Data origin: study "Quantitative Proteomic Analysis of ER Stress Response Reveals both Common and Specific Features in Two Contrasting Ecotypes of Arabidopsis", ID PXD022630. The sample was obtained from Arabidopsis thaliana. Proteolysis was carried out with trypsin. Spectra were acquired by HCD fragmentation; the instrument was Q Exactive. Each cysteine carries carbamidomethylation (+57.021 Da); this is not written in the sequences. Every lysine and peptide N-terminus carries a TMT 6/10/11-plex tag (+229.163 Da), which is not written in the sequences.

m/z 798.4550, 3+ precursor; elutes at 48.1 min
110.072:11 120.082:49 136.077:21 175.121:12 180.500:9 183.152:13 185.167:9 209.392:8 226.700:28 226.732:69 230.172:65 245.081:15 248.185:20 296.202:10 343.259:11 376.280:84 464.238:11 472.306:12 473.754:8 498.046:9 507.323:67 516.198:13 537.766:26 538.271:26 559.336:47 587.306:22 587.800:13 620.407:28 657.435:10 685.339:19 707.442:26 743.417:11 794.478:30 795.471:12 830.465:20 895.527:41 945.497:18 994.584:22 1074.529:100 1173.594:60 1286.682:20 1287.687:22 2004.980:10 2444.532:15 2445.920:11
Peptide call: ELSPSSDEVIIVTSSLMK (0.98)
Chemical formula: C99[13C]8H183N21[15N]2O35S | Calculated monoisotopic mass: 2392.3177 Da | Precursor mass error: +10.6 ppm | Explained intensity: 61% | Backbone bonds with an ion: 15 of 17 | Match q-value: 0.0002 | Source protein: Coatomer subunit gamma (At4g34450, Q0WW26) | Observed mass: 2392.343 Da | Order taken from the database: E1-L2, P4-S5
What each peak is:
ion	m/z
tag ion	230.17
int. DE	245.08
y1	376.28
b2	472.31
y2	507.32
int. PSSDE	516.20
b3	559.34
y3	620.41
y4	707.44
b5	743.42
y5	794.48
y5 isotope	795.47
b6	830.47
y6	895.53
b7	945.50
y7	994.58
b8	1074.53
b9	1173.59
b10	1286.68
b10 isotope	1287.69